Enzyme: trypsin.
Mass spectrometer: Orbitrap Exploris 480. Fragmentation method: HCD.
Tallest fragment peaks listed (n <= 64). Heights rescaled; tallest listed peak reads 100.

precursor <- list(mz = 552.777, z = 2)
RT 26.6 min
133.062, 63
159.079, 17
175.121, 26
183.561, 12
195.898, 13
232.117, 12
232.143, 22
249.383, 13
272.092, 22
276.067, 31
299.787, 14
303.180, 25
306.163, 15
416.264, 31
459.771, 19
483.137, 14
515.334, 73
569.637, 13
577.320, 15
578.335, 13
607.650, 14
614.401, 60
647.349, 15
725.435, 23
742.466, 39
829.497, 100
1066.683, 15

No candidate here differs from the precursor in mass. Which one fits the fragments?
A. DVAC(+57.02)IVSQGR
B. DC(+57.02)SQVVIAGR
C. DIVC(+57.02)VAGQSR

Answer B: DC(+57.02)SQVVIAGR. A count of matched b and y ions gives 2 for A, 9 for B and 1 for C.

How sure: 99%
Fragment assignments: 175.121 is y(1) | 232.143 is y(2) | 276.067 is b(2) | 303.180 is y(3) | 416.264 is y(4) | 515.334 is y(5) | 614.401 is y(6) | 725.435 is y(7)-NH3 | 742.466 is y(7) | 829.497 is y(8)